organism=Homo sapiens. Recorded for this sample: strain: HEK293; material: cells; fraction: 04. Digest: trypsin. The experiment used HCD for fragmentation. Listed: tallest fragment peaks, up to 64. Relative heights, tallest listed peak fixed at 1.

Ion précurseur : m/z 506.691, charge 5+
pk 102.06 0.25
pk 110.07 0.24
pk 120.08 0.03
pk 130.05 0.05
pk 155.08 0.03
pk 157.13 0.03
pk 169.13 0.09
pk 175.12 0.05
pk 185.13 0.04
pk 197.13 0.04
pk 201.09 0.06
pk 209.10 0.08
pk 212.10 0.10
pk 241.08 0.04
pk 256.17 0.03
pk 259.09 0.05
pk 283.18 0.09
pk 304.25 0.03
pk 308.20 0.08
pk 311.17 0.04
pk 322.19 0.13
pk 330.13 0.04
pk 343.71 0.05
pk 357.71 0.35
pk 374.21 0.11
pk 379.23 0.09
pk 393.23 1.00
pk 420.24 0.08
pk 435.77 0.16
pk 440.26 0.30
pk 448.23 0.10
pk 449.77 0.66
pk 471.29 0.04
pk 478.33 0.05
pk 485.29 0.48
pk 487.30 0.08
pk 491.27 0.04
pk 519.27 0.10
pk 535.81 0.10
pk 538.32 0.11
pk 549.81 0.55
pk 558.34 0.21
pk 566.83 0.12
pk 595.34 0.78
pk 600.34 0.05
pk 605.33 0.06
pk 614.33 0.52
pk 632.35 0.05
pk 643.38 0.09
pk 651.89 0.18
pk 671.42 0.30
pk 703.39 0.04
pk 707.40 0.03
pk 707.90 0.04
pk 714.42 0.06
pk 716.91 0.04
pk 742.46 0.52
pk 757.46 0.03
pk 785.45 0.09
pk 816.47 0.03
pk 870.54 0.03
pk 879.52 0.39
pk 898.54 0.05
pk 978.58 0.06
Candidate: HRLVHAALAEELGGPVHALAIQAR (high, 99%)
Mods: none | Molecular formula: C112H185N37O30 | Monoisotopic mass: 2528.4088 Da | Matched intensity: 87% | Bonds covered: 18 of 23 | Protein: BolA-like protein 1 (BOLA1, Q9Y3E2) | Residues: 86-109 | Observed mass: 2528.419 Da | Order not fixed by the main ion series: H1-H5, Q22-A23
Peak identities: y1 (175.12) | y3 (374.21) | y4 (487.30) | y5 (558.34) | y6 (671.42) | y7 (742.46) | y8 (879.52) | y8++ (440.26) | y9 (978.58) | y10++ (538.32) | y11++ (566.83) | y12++ (595.34) | y13++ (651.89) | b5 (643.38) | b5++ (322.19) | b6 (714.42) | b6++ (357.71) | b7 (785.45) | b7++ (393.23) | b8 (898.54) | b8++ (449.77) | b9++ (485.29) | b10++ (549.81) | b11++ (614.33) | y14-H2O++ (707.40) | b11-H2O++ (605.33) | a7 (757.46) | a8 (870.54) | int GP (155.08) | int AL-CO (157.13) | int PV-CO (169.13) | int AL (185.13) | int PV (197.13) | int AE (201.09) | int HA (209.10) | int GGP (212.10) | int EE-H2O (241.08) | int AAL (256.17) | int EE (259.09) | int GGPV (311.17) | int AEE (330.13) | Imm-E (102.06) | Imm-H (110.07) | y14-H2O++ isotope (707.90)